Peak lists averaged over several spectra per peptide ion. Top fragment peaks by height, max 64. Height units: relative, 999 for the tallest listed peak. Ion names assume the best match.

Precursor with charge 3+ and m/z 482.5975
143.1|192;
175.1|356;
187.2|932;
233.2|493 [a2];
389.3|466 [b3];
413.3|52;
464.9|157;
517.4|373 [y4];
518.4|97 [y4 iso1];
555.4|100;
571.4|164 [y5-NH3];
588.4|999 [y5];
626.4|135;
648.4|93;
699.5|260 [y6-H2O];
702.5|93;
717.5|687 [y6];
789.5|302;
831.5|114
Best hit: M[Oxidation]IQVQLEAVDRK
Estimated confidence: 90%
Modifications: oxidation on M1
Intensity explained: 58%
Stretches of unproven order: M1-Q3, V4-L6, V9-K12

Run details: Source species: Zea mays. Precursor fragmentation: HCD. Fragment masses are of low resolution, good to about 0.5 m/z.